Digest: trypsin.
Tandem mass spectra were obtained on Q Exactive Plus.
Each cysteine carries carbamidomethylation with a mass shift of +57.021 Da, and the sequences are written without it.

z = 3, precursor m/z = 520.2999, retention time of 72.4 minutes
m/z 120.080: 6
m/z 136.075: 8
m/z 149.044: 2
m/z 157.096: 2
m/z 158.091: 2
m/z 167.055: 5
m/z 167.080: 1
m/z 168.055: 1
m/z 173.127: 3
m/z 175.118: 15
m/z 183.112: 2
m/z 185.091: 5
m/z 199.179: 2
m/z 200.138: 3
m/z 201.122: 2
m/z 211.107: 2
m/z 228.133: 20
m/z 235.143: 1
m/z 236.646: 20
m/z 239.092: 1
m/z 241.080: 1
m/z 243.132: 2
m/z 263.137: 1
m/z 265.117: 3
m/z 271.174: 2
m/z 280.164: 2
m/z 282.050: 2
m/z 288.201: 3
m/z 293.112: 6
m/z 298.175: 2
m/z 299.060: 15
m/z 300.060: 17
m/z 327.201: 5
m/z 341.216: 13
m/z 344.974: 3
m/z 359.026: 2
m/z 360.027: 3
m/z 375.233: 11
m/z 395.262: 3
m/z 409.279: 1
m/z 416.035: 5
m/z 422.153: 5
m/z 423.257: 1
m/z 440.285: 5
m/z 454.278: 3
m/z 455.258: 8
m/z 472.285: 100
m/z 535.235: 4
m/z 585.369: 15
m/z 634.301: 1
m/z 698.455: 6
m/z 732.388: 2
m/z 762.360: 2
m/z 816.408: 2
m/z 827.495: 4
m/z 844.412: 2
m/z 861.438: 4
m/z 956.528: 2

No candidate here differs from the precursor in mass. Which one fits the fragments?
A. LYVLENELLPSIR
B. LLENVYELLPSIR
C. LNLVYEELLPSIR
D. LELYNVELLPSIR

Choice C, LNLVYEELLPSIR.

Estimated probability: 0.99
Assigned peaks:
- y1 +R, 175.12
- y2 +I, 288.20
- y3 +S, 375.23
- y4 +P, 472.29
- y4++, 236.65
- y5 +L, 585.37
- y6 +L, 698.46
- y7 +E, 827.50
- y8 +E, 956.53
- b2 +LN, 228.13
- b3 +L, 341.22
- b4 +V, 440.29
- b6 +YE, 732.39
- b7 +E, 861.44
- y1-NH3, 158.09
- y2-NH3, 271.17
- y4-H2O, 454.28
- y4-NH3, 455.26
- b2-NH3, 211.11
- b4-NH3, 423.26
- b7-NH3, 844.41
- a2, 200.14
- int PS-CO, 157.10
- int PS-H2O, 167.08
- int SI-CO, 173.13
- int SI-H2O, 183.11
- int PS, 185.09
- int SI, 201.12
- int VY-CO, 235.14
- int EL, 243.13
- int VY, 263.14
- int YE-CO, 265.12
- int LPS-H2O, 280.16
- int YE, 293.11
- int LPS, 298.18
- int NLV, 327.20
- int YEE, 422.15
- int YEEL, 535.24
- imm Y, 136.08